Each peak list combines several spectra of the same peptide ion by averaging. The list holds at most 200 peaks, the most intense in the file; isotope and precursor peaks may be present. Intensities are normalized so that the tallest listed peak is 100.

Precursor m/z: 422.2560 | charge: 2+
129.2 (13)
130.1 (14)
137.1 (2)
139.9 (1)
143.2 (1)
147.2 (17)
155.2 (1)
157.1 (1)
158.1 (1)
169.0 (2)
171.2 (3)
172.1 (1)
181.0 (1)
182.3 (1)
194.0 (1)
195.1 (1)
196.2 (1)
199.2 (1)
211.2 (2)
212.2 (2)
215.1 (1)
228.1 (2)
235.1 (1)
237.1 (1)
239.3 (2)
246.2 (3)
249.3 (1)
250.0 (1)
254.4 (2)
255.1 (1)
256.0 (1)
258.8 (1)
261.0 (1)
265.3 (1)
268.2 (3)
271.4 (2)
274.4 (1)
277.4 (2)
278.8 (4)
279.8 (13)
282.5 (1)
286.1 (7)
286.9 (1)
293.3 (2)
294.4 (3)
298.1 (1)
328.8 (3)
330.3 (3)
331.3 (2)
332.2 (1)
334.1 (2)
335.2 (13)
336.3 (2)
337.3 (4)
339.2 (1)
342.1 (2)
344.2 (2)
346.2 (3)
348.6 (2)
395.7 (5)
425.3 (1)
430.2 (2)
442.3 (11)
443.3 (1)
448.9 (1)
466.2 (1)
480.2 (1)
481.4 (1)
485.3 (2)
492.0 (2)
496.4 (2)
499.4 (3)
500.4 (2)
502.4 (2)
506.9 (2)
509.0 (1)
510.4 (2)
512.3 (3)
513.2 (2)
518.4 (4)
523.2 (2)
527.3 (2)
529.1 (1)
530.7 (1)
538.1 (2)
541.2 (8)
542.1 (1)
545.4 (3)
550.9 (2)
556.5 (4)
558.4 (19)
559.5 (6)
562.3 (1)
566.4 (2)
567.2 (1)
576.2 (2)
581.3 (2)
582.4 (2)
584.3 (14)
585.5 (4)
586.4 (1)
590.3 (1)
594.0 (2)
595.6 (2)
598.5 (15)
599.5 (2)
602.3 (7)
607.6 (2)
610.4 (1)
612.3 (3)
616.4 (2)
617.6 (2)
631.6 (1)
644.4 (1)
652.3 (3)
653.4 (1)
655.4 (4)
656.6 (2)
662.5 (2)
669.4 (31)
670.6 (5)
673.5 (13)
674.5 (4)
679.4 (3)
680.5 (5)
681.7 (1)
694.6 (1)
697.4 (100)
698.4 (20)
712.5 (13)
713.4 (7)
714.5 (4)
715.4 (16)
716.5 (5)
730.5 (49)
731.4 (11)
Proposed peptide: IGDRVGVK
Certainty: secure
Runners-up: -
Mods: none
Protein: Alcohol dehydrogenase (adh1, P00332)
Marked peaks: 129.2 y1-H2O | 130.1 y1-NH3 | 147.2 y1 | 171.2 b2 | 246.2 y2 | 268.2 b3-H2O | 279.8 y5(2+) | 286.1 b3 | 442.3 b4 | 443.3 b4 isotope | 558.4 y5 | 559.5 y5 isotope | 598.5 b6 | 599.5 b6 isotope | 655.4 y6-H2O | 673.5 y6 | 674.5 y6 isotope | 679.4 b7-H2O | 680.5 b7-NH3 | 697.4 b7 | 698.4 b7 isotope | 712.5 y7-H2O | 730.5 y7 | 731.4 y7 isotope

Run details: Taxonomy: Schizosaccharomyces pombe. Spectra were acquired by CID fragmentation. The fragment scans are low resolution (about ±0.5 m/z).